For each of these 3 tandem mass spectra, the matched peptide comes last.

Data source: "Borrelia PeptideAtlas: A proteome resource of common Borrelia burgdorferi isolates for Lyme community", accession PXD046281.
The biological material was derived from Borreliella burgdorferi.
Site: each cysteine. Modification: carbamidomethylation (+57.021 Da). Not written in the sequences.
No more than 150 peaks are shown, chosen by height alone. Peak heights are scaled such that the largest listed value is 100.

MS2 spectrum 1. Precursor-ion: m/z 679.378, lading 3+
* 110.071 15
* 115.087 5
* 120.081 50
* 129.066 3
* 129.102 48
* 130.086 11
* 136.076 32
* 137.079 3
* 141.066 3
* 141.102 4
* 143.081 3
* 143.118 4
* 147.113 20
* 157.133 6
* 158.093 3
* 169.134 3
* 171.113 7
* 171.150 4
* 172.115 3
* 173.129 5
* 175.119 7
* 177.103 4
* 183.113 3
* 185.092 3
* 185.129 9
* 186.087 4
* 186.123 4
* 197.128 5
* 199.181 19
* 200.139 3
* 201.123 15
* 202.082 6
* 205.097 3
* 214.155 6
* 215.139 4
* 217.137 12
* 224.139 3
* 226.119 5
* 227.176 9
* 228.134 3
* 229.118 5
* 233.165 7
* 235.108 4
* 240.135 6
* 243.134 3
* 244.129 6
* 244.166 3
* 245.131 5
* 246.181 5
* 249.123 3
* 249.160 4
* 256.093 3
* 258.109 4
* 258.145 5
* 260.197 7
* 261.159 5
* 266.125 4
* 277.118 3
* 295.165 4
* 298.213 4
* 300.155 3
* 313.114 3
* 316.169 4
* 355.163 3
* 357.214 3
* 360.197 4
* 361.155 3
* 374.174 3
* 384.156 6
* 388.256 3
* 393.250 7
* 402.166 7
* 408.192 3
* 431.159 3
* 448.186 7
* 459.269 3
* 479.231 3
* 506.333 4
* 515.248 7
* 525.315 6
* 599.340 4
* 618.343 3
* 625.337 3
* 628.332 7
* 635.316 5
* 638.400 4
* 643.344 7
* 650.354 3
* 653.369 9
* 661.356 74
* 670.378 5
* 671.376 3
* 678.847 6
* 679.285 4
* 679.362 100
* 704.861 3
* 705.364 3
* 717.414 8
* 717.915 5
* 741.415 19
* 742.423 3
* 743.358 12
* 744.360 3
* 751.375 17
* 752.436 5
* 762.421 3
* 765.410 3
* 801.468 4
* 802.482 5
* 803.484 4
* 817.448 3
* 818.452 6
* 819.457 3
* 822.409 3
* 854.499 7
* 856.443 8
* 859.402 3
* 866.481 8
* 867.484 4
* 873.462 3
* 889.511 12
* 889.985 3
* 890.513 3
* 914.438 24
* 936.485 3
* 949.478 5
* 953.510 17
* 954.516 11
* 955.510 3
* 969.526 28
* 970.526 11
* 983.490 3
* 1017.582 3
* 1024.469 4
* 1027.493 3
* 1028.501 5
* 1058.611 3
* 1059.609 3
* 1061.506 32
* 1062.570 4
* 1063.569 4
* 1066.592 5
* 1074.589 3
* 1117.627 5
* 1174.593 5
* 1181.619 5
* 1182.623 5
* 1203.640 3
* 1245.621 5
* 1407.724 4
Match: IIDKEAAIDISNVM[Oxidation]IFVK isolated at M+1
Assignment confidence: almost certain
Not ruled out: -
Cleavages seen: 14 of 17
Peak annotations: 120.081 -> imm. F, 129.102 -> y1-H2O, 130.086 -> y1-NH3, 147.113 -> y1, 197.128 -> y3^2, 199.181 -> a2, 227.176 -> b2, 246.181 -> y2, 300.155 -> internal AID, 357.214 -> internal IDK, 360.197 -> internal VM[Oxidation]I, 361.155 -> internal NVM[Oxidation], 393.250 -> y3, 408.192 -> internal M[Oxidation]IF, 448.186 -> internal SNVM[Oxidation], 506.333 -> y4, 599.340 -> b5, 653.369 -> y5, 670.378 -> b6, 671.376 -> b6+i, 741.415 -> b7, 742.423 -> b7+i, 752.436 -> y6, 802.482 -> y7-CH4SO, 803.484 -> y7-CH4SO+i, 854.499 -> b8, 866.481 -> y7, 867.484 -> y7+i, 889.511 -> y8-CH4SO, 890.513 -> y8-CH4SO+i, 936.485 -> y8-NH3, 953.510 -> y8, 954.516 -> y8+i, 955.510 -> y8+2i, 969.526 -> b9, 970.526 -> b9+i, 1066.592 -> y9, 1117.627 -> y10-CH4SO, 1181.619 -> y10, 1182.623 -> y10+i

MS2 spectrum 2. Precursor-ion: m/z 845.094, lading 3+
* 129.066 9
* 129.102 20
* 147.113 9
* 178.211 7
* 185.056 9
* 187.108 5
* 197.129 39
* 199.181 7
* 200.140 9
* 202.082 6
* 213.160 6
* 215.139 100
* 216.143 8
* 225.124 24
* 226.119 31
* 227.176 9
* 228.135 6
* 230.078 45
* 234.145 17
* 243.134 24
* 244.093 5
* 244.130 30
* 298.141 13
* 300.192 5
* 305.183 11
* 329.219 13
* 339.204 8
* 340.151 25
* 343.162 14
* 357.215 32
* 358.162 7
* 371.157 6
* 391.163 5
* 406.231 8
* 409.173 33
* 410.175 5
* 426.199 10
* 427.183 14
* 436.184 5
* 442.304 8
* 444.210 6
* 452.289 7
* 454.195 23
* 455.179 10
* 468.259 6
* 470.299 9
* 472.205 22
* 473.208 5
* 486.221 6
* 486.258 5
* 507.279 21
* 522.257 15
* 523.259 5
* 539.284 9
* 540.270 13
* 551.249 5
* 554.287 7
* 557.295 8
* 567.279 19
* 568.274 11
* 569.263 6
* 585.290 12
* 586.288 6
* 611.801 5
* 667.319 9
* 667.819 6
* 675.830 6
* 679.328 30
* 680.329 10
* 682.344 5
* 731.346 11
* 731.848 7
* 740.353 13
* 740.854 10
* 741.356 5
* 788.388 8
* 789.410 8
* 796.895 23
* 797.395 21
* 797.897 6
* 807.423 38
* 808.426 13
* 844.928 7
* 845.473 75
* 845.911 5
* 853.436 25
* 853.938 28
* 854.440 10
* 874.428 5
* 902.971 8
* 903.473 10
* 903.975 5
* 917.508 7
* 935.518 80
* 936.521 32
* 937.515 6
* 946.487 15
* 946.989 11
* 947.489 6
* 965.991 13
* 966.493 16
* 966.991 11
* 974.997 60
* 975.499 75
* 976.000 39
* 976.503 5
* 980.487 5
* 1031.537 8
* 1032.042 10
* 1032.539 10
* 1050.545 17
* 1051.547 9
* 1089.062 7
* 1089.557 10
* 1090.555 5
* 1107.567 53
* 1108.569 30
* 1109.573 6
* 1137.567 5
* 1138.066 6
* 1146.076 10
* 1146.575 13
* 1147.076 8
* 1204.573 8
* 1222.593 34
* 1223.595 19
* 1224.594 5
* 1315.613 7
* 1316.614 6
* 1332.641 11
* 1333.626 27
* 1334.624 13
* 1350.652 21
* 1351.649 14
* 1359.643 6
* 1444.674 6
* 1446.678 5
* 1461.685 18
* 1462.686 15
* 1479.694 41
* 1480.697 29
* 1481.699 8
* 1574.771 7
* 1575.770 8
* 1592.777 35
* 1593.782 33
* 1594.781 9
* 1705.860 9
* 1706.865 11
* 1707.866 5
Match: EIDNIGSVILEQDGN[Deamidated]KKGDTTASK
Assignment confidence: almost certain
Not ruled out: -
Cleavages seen: 21 of 23
Peak annotations: 129.102 -> y1-H2O, 147.113 -> y1, 187.108 -> internal SV, 199.181 -> internal IL-CO, 200.140 -> internal NI-CO, 202.082 -> internal DN-CO, 213.160 -> internal VI, 215.139 -> a2, 216.143 -> a2+i, 225.124 -> b2-H2O, 227.176 -> internal IL, 228.135 -> internal NI, 230.078 -> internal DN, 234.145 -> y2, 243.134 -> b2, 244.093 -> internal QD, 244.130 -> internal N[Deamidated]K, 300.192 -> internal SVI, 305.183 -> y3, 340.151 -> b3-H2O, 343.162 -> internal IDN, 357.215 -> internal IGSV, 358.162 -> b3, 406.231 -> y4, 444.210 -> a4, 454.195 -> b4-H2O, 455.179 -> b4-NH3, 468.259 -> y9^2, 472.205 -> b4, 473.208 -> b4+i, 486.221 -> internal LEQD, 507.279 -> y5, 554.287 -> y11^2, 557.295 -> a5, 567.279 -> b5-H2O, 568.274 -> b5-H2O+i, 585.290 -> b5, 586.288 -> b5+i, 611.801 -> y12^2, 667.319 -> y13-NH3^2, 667.819 -> y13-NH3^2+i, 675.830 -> y13^2, 679.328 -> y7, 680.329 -> y7+i, 731.346 -> y14-H2O^2, 731.848 -> y14-H2O^2+i, 740.353 -> y14^2, 740.854 -> y14^2+i, 741.356 -> y14^2+2i, 788.388 -> y15-NH3^2, 789.410 -> y8-H2O, 796.895 -> y15^2, 797.395 -> y15^2+i, 797.897 -> y15^2+2i, 807.423 -> y8, 808.426 -> y8+i, 853.436 -> y16^2, 853.938 -> y16^2+i, 854.440 -> y16^2+2i, 902.971 -> y17^2, 903.473 -> y17^2+i, 903.975 -> y17^2+2i, 917.508 -> y9-H2O, 935.518 -> y9, 936.521 -> y9+i, 937.515 -> y9+2i, 946.487 -> y18^2, 946.989 -> y18^2+i, 947.489 -> y18^2+2i, 965.991 -> y19-H2O^2, 966.493 -> y19-H2O^2+i, 966.991 -> y19-H2O^2+2i, 974.997 -> y19^2, 975.499 -> y19^2+i, 976.000 -> y19^2+2i, 976.503 -> y19^2+3i, 1031.537 -> y20^2, 1032.042 -> y20^2+i, 1032.539 -> y20^2+2i, 1050.545 -> y10, 1051.547 -> y10+i, 1089.557 -> y11-H2O, 1090.555 -> y11-H2O+i, 1107.567 -> y11, 1108.569 -> y11+i, 1109.573 -> y11+2i, 1137.567 -> y22-NH3^2, 1138.066 -> y22-NH3^2+i, 1146.076 -> y22^2, 1146.575 -> y22^2+i, 1147.076 -> y22^2+2i, 1204.573 -> y12-H2O, 1222.593 -> y12, 1223.595 -> y12+i, 1224.594 -> y12+2i, 1332.641 -> y13-H2O, 1333.626 -> y13-NH3, 1334.624 -> y13-NH3+i, 1350.652 -> y13, 1351.649 -> y13+i, 1461.685 -> y14-H2O, 1462.686 -> y14-H2O+i, 1479.694 -> y14, 1480.697 -> y14+i, 1481.699 -> y14+2i, 1574.771 -> y15-H2O, 1575.770 -> y15-H2O+i, 1592.777 -> y15, 1593.782 -> y15+i, 1594.781 -> y15+2i, 1705.860 -> y16, 1706.865 -> y16+i, 1707.866 -> y16+2i

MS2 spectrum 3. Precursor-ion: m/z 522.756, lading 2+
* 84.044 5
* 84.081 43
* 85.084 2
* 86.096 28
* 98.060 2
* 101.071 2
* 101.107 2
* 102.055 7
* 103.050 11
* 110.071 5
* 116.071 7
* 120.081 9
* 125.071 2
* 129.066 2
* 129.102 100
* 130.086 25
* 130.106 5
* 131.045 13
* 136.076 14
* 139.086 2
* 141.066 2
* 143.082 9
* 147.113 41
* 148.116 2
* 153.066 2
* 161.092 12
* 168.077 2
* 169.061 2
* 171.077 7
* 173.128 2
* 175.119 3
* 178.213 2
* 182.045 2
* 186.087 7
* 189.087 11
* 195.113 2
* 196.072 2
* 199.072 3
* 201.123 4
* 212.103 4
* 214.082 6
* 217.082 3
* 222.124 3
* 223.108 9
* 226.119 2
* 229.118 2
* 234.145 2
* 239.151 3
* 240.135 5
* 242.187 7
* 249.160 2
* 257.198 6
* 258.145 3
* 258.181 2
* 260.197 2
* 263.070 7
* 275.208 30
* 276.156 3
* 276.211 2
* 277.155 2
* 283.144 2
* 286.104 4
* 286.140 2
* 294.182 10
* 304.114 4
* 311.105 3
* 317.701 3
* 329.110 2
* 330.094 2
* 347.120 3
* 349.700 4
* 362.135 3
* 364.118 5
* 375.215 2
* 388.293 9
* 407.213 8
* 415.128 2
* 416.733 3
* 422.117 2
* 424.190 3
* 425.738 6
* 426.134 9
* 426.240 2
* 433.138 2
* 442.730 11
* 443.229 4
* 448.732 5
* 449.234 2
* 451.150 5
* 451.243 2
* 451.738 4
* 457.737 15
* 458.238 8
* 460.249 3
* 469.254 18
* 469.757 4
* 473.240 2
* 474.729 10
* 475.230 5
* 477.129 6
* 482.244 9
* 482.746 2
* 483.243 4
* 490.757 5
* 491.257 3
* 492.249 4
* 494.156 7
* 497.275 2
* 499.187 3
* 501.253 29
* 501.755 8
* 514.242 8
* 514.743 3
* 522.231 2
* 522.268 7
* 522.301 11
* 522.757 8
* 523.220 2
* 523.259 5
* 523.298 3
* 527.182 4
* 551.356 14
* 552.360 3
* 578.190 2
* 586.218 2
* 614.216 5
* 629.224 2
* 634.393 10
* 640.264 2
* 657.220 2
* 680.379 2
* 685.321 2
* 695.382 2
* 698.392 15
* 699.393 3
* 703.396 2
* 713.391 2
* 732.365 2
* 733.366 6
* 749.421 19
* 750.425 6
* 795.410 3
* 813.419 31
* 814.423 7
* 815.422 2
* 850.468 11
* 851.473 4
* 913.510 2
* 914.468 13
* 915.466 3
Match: [Acetyl]-STDM[Oxidation]YIKK isolated at M+1
Assignment confidence: highly likely
Not ruled out: -
Cleavages seen: 7 of 7
Peak annotations: 84.081 -> imm. K-NH3, 85.084 -> imm. K-NH3+i, 86.096 -> imm. L/I, 101.107 -> imm. K, 102.055 -> a1, 129.102 -> y1-H2O, 130.086 -> y1-NH3, 130.106 -> y1-H2O+i, 136.076 -> imm. Y, 147.113 -> y1, 148.116 -> y1+i, 257.198 -> y2-H2O, 258.181 -> y2-NH3, 275.208 -> y2, 276.211 -> y2+i, 317.701 -> y5-CH4SO^2, 349.700 -> y5^2, 364.118 -> internal TDM[Oxidation], 375.215 -> y6-CH4SO^2, 388.293 -> y3, 407.213 -> y6^2, 424.190 -> internal M[Oxidation]YI, 425.738 -> y7-CH4SO^2, 426.134 -> internal DM[Oxidation]Y, 426.240 -> y7-CH4SO^2+i, 448.732 -> y7-H2O^2, 449.234 -> y7-H2O^2+i, 457.737 -> y7^2, 458.238 -> y7^2+i, 527.182 -> internal TDM[Oxidation]Y, 551.356 -> y4, 552.360 -> y4+i, 634.393 -> y5-CH4SO, 698.392 -> y5, 699.393 -> y5+i, 749.421 -> y6-CH4SO, 750.425 -> y6-CH4SO+i, 795.410 -> y6-H2O, 813.419 -> y6, 814.423 -> y6+i, 815.422 -> y6+2i, 850.468 -> y7-CH4SO, 851.473 -> y7-CH4SO+i, 914.468 -> y7, 915.466 -> y7+i